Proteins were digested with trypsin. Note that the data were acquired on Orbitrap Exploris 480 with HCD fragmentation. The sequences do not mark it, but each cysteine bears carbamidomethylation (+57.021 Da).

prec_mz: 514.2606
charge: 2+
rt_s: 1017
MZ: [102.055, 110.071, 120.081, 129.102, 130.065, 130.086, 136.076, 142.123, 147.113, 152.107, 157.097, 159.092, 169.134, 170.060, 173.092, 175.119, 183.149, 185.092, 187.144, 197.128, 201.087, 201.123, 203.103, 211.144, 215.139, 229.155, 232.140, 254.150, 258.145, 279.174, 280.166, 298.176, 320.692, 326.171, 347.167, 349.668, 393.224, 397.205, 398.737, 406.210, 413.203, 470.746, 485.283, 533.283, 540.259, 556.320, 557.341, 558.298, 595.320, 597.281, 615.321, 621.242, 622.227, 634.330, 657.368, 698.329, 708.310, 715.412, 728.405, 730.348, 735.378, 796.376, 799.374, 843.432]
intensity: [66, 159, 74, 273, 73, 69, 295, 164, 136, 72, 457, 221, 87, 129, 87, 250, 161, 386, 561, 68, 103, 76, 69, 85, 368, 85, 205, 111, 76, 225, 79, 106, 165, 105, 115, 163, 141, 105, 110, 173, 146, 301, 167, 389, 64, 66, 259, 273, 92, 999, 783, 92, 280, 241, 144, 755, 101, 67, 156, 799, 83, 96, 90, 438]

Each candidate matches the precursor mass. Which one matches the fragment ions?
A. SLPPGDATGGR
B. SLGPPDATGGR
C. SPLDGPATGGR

Final answer: C, SPLDGPATGGR.

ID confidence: 99%
Peak assignments:
m/z 175.119: y1
m/z 232.140: y2
m/z 558.298: y6
m/z 615.321: y7
m/z 730.348: y8
m/z 843.432: y9
m/z 470.746: y10++
m/z 185.092: b2
m/z 298.176: b3
m/z 413.203: b4
m/z 796.376: b9
m/z 280.166: b3-H2O
m/z 157.097: a2
m/z 326.171: int(PLD)